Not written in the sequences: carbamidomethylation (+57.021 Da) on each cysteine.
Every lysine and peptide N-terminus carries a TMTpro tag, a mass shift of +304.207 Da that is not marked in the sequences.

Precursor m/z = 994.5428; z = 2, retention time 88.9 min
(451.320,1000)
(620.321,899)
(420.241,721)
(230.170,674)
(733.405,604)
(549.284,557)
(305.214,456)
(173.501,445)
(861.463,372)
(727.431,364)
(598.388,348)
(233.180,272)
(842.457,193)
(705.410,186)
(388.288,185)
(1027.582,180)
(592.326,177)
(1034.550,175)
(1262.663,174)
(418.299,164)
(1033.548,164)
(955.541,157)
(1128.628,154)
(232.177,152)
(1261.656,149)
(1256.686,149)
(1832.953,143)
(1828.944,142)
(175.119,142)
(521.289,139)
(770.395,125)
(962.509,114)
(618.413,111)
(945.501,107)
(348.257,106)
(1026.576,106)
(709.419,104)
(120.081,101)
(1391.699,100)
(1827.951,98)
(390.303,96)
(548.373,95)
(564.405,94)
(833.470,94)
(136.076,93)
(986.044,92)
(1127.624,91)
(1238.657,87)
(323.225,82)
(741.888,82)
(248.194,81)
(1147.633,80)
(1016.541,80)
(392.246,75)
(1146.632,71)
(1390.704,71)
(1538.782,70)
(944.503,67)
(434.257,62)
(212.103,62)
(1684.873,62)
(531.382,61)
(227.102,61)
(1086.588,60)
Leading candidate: DEAIQTALDEFK
Assignment confidence: 99%
Formula: C76[13C]14H144N16[15N]4O29
Calculated monoisotopic mass: 1987.0759 Da
Share of listed intensity explained: 65%
Cleavages seen: 11 of 11
Protein: RB1-inducible coiled-coil protein 1 (Rb1cc1, D3ZHK4)
Location: 1235-1246
Species: Rattus norvegicus
Observed mass: 1987.071 Da
Ion assignments: y1 451.320, y2 598.388, y3 727.431, y4 842.457, y5 955.541, y6 1026.576, y7 1127.624, b1 420.241, b2 549.284, b3 620.321, b4 733.405, b5 861.463, b6 962.509, b7 1033.548, b8 1146.632, b9 1261.656, b10 1390.704, y3-H2O 709.419, y8-NH3 1238.657, b6-H2O 944.503, b8-H2O 1128.628, a1 392.246, a2 521.289, a3 592.326, a4 705.410, a5 833.470, imm F 120.081, intact tag 305.214, b7 isotope 1034.550, b8 isotope 1147.633, b9 isotope 1262.663, b10 isotope 1391.699

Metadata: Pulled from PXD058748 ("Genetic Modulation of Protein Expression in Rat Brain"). The sample is from Rattus norvegicus. The sample: material: whole brain. Protease: trypsin. Fragmentation was carried out by HCD, with Orbitrap Fusion as the instrument.